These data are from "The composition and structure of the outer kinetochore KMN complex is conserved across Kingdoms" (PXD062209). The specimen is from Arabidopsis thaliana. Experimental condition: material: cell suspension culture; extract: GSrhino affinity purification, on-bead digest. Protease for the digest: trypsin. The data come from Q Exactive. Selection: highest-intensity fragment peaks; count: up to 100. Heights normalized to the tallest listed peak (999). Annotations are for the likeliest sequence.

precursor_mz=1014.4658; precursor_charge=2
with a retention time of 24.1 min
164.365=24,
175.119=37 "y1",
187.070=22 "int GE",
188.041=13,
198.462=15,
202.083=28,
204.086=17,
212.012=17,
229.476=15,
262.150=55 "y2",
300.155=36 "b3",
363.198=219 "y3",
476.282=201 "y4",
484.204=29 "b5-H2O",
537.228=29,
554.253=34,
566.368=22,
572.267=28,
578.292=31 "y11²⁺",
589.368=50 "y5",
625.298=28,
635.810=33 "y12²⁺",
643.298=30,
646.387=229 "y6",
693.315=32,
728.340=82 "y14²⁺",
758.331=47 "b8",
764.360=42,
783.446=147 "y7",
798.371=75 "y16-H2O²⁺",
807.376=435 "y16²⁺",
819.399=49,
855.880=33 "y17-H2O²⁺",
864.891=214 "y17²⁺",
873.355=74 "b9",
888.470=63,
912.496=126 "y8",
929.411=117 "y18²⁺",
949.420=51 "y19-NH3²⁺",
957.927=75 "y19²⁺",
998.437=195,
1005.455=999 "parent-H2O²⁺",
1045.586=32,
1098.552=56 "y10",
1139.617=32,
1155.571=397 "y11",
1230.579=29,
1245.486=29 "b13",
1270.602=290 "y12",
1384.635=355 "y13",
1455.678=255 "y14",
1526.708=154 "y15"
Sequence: LGEN(deam)SAANDGGEEHGIITSR, tentative or LGENSAAN(deam)DGGEEHGIITSR, doubtful
Too few site-determining ions to place the modification firmly.
Observed mass: 2026.917 Da